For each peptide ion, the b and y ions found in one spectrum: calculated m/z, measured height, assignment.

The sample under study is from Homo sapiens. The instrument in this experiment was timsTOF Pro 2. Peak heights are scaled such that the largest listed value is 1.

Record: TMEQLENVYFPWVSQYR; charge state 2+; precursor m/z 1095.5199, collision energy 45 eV
362.138(0.93) (b3),466.241(0.67) (y3),490.197(0.85) (b4),553.273(0.77) (y4),603.281(0.32) (b5),652.341(0.14) (y5)
732.323(0.61) (b6),846.366(0.17) (b7),935.473(0.58) (y7),945.435(0.81) (b8),1082.542(0.61) (y8),1245.605(0.17) (y9)
1255.566(1.00) (b10),1344.674(0.68) (y10)

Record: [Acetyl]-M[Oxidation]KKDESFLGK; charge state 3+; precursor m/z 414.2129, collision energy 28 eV
204.134(0.92) (y2),317.218(1.00) (y3),318.148(0.89) (b2),526.293(0.44) (y9++),551.319(0.20) (y5),561.270(0.41) (b4)

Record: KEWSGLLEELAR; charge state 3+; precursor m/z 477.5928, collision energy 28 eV
246.156(0.33) (y2),258.145(0.55) (b2),359.240(0.38) (y3),444.224(0.24) (b3),488.283(0.58) (y4),536.769(0.17) (b9++)
588.278(0.28) (b5),617.325(1.00) (y5),701.362(0.49) (b6),730.409(0.24) (y6),814.446(0.18) (b7),843.493(0.29) (y7)

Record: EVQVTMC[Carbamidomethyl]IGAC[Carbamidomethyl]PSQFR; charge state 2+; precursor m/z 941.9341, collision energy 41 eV
322.187(0.61) (y2),357.177(0.74) (b3),450.246(0.15) (y3),456.245(0.36) (b4),537.278(0.12) (y4),557.293(0.46) (b5)
634.331(0.64) (y5),794.361(0.27) (y6),848.364(0.26) (b7),865.398(0.53) (y7),922.420(1.00) (y8),961.448(0.06) (b8)
1018.470(0.38) (b9),1035.504(0.15) (y9),1089.507(0.06) (b10),1195.535(0.26) (y10),1326.575(0.12) (y11),1427.623(0.23) (y12)
1526.691(0.08) (y13)

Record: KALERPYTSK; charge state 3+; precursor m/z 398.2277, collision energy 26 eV
234.145(1.00) (y2),335.193(0.31) (y3),429.745(0.56) (b7++),497.272(0.29) (y8++),498.256(0.47) (y4),532.790(0.60) (y9++)
595.309(0.62) (y5),598.367(0.31) (b5),751.410(0.32) (y6),880.452(0.30) (y7),993.536(0.41) (y8)

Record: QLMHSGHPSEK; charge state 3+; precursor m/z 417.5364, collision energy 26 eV
276.155(0.71) (y2),363.187(0.88) (y3),373.190(0.22) (b3),396.185(0.56) (b7++),439.709(0.19) (y8++),460.240(1.00) (y4)
597.281(0.19) (b5),597.299(0.60) (y5),654.321(0.10) (y6),741.353(0.38) (y7),878.411(0.23) (y8)

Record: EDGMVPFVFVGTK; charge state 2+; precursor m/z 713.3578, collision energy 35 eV
245.077(0.14) (b2),302.098(0.70) (b3),305.182(0.15) (y3),404.250(0.41) (y4),433.139(0.44) (b4),532.207(0.12) (b5)
551.319(0.22) (y5),650.387(0.25) (y6),797.456(0.06) (y7),894.508(1.00) (y8),993.577(0.45) (y9),1124.617(0.25) (y10)
1181.639(0.13) (y11)

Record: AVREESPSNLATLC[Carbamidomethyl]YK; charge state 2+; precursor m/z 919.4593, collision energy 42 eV
470.207(1.00) (y3),1154.580(0.62) (b11),1166.587(0.27) (y10),1368.712(0.55) (b13),1528.742(0.27) (b14),1691.806(0.27) (b15)

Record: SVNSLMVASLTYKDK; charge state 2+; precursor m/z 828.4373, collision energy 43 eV
301.151(1.00) (b3),388.183(0.37) (b4),390.235(0.54) (y3),501.267(0.56) (b5),553.298(0.31) (y4),632.307(0.71) (b6)
654.346(0.18) (y5),767.430(0.34) (y6),802.413(0.26) (b8),854.462(0.34) (y7),925.499(0.30) (y8),1024.567(0.13) (y9)
1155.608(0.61) (y10),1268.692(0.11) (y11),1355.724(0.68) (y12),1469.767(0.22) (y13)

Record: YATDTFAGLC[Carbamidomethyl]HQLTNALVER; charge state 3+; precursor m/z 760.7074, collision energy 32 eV
235.108(0.35) (b2),304.162(0.13) (y2),336.155(0.50) (b3),351.201(0.32) (y6++),401.725(0.15) (y7++),403.230(0.06) (y3)
451.182(0.27) (b4),516.314(0.10) (y4),522.296(0.28) (y9++),552.230(0.29) (b5),590.825(0.37) (y10++),619.269(0.14) (b11++)
670.841(0.09) (y11++),683.298(0.18) (b12++),699.298(0.14) (b6),701.394(0.12) (y6),727.383(0.32) (y12++),739.840(0.15) (b13++)
755.893(0.33) (y13++),770.336(0.31) (b7),790.364(0.22) (b14++),791.412(0.14) (y14++),802.442(0.27) (y7),864.946(0.62) (y15++)
915.470(0.40) (y16++),915.526(0.13) (y8),972.983(1.00) (y17++),1023.507(0.24) (y18++),1043.584(0.27) (y9),1059.026(0.65) (y19++)
1180.643(0.20) (y10),1237.531(0.14) (b11),1340.674(0.17) (y11),1453.758(0.05) (y12),1581.817(0.05) (y14)

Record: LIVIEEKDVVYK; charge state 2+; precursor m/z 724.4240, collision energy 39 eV
227.175(1.00) (b2),310.176(0.89) (y2),326.244(0.80) (b3),409.245(0.65) (y3),439.328(0.42) (b4),508.313(0.25) (y4)
568.370(0.22) (b5),623.340(0.34) (y5),697.413(0.31) (b6),751.435(0.09) (y6),825.508(0.21) (b7),880.477(0.37) (y7)
940.535(0.43) (b8),1009.520(0.42) (y8),1039.603(0.09) (b9),1122.604(0.46) (y9),1138.672(0.09) (b10),1221.672(0.09) (y10)